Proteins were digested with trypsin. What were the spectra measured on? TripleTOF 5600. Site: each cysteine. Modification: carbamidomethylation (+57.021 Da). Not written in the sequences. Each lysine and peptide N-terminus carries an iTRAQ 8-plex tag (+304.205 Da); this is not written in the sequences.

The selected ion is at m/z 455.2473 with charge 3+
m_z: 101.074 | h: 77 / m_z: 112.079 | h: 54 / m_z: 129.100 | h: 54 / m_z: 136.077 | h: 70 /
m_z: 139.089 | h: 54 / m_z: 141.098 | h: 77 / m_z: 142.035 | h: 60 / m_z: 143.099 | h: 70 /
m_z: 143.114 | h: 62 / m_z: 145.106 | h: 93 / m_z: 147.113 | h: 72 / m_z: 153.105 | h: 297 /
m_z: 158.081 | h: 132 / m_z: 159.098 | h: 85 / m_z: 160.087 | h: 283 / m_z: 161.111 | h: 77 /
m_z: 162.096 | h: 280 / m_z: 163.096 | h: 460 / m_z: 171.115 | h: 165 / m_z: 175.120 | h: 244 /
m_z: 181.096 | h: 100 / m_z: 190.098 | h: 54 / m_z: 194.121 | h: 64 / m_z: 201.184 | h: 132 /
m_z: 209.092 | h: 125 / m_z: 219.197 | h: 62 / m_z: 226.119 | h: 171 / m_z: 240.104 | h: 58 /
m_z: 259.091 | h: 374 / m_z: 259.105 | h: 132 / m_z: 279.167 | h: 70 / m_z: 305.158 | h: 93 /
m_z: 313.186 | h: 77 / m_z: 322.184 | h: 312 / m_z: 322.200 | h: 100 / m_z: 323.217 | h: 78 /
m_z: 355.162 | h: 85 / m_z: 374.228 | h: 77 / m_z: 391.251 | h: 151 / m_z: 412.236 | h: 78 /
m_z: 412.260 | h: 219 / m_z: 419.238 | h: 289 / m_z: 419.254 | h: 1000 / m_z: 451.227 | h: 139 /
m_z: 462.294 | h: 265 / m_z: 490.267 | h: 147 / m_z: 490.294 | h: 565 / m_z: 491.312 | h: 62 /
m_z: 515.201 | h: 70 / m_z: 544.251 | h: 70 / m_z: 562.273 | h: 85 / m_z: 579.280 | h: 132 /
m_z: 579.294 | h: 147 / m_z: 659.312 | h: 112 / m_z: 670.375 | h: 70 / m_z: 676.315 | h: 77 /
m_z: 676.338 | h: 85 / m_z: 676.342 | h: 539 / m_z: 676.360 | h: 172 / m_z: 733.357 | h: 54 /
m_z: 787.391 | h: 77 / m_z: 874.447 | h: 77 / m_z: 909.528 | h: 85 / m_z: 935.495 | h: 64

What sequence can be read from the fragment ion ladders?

Precursor m/z 455.2473, charge 3+, neutral mass 1362.720 Da.

y ladder, read from the C-terminal end, beginning with water plus a proton (19.018):
y1 175.120: +156.102 = R
y2 322.184: +147.064 = F
y3 451.227: +129.043 = E
y4 579.294: +128.067 = Q
y5 676.342: +97.048 = P
y7 874.447: +198.105 = a gap (could be P + T, in either order)
How far from the last y ion to MH+? 489.28 = a gap (could be A + N, or G + Q, after taking off the terminal +304.21, in either order)

With a proton (1.007) as the starting point, the b ladder from the N-terminus reads:
b1 419.254: +418.247 = N with the terminal +304.21
b2 490.294: +71.040 = A

These singly charged ions give only part of the sequence: NA[198.105]PQEFR.

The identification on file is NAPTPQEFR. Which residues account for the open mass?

PT weighs 198.100, for the gap of 198.105.
The peptide's calculated mass is 1362.720 Da.

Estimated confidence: very strong
Labelled peaks:
b(1)	419.254
b(2)	490.294
y(5)	676.342
y(2)	322.184
a(2)	462.294
y(1)	175.120
y(3)^2	226.119
y(4)	579.294
y(3)	451.227
y(5)-NH3	659.312
y(2)-NH3	305.158
int(PQE)	355.162
y(4)-NH3	562.273
y(7)	874.447
b(4)-H2O	670.375